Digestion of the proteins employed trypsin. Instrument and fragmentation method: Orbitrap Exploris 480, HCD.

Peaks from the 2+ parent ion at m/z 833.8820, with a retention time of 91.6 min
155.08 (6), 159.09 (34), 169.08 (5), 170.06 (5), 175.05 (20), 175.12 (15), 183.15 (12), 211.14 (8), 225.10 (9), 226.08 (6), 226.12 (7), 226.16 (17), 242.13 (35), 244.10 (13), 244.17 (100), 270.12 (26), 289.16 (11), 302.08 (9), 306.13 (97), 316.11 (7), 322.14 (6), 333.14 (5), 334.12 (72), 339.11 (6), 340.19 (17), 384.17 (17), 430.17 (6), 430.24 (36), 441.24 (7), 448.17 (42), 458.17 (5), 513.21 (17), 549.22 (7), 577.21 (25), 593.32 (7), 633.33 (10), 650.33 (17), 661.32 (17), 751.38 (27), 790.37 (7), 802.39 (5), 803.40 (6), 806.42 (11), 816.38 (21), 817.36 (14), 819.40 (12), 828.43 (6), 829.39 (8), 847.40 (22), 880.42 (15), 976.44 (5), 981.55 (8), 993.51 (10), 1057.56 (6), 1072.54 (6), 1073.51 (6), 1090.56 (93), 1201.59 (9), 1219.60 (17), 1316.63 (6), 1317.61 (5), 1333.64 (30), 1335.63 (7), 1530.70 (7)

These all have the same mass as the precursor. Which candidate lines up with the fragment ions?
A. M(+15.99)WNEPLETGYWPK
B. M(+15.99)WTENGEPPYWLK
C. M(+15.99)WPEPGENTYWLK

A, peptide M(+15.99)WNEPLETGYWPK. Matched b and y ion counts: 12 for A, 2 for B and 2 for C.

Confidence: 90%
Alternatives: MW(+15.99)NEPLETGYWPK, probability 10%
Fragment matches (best match): y2 (244.17); a2 (306.13); y9 (1090.56); b2 (334.12); b3 (448.17); y3 (430.24); immonium W (159.09); y11 (1333.64); y6 (751.38); b2-CH4SO (270.12); b4 (577.21); y2-H2O (226.16); internal EPL (340.19); b4-CH4SO (513.21); y10 (1219.60); b3-CH4SO (384.17); y5 (650.33); internal PLETGY (661.32); y7 (880.42); internal PL-CO (183.15); y8 (993.51); y10-H2O (1201.59); internal PL (211.14); internal PLET (441.24); b2-H2O (316.11); a4 (549.22); internal TGY (322.14); y11-NH3 (1316.63); y9-H2O (1072.54)